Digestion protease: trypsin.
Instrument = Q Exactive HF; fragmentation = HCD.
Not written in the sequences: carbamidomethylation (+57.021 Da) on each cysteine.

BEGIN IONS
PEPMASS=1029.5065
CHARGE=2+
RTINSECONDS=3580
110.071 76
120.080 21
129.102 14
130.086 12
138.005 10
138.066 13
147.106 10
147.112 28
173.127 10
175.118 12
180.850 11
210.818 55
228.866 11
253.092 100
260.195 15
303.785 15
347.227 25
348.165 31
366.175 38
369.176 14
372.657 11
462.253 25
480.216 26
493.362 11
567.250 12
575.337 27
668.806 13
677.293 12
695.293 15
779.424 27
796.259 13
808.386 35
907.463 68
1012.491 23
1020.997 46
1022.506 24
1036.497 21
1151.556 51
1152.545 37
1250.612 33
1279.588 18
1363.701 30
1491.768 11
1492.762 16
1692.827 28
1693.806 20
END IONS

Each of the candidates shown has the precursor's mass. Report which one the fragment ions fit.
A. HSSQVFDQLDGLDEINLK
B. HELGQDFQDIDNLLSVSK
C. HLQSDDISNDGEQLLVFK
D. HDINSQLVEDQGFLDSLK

Candidate D.

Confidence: 0.99
Peaks accounted for: 110.071 H immonium, 120.080 F immonium, 129.102 y1-H2O, 130.086 y1-NH3, 147.112 y1, 253.092 b2, 260.195 y2, 347.227 y3, 348.165 b3-H2O, 366.175 b3, 462.253 y4, 480.216 b4, 567.250 b5, 575.337 y5, 668.806 b12²⁺, 677.293 b6-H2O, 779.424 y7, 808.386 b7, 907.463 b8, 1020.997 precursor-NH3²⁺, 1022.506 y9, 1036.497 b9, 1151.556 y10, 1250.612 y11, 1279.588 b11, 1363.701 y12, 1491.768 y13, 1492.762 y13 13C, 1692.827 y15